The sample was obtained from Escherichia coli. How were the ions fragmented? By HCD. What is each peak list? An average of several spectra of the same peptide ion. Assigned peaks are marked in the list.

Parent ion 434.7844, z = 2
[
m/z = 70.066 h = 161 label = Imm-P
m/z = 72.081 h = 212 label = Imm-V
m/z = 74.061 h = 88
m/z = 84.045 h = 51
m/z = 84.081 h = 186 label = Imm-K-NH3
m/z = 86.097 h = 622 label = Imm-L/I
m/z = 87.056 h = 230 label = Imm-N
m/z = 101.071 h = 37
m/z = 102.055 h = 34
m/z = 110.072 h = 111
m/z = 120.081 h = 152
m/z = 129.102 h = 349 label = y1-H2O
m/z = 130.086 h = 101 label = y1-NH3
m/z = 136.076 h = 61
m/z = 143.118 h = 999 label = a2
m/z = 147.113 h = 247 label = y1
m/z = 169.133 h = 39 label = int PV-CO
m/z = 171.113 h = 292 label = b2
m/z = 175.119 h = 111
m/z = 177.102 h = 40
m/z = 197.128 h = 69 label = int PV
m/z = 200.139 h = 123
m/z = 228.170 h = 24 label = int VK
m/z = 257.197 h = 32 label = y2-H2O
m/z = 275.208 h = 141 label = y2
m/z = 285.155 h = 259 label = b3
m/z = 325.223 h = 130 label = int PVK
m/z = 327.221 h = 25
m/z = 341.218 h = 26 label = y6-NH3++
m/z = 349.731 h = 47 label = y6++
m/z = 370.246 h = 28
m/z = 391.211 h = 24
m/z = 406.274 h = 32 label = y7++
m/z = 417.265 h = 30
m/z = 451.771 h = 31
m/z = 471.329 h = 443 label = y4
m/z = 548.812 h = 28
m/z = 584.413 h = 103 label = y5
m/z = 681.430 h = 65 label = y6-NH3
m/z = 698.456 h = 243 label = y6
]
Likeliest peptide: GLNLPVKK (0.99)
Molecular formula: C40H73N11O10
Monoisotopic mass: 867.5542 Da
Intensity explained: 84%
Backbone bonds with an ion: 6 of 7
Protein: Acetylglutamate kinase (argB, P0A6C8)
Residues: 54-61
Protein's organism: Escherichia coli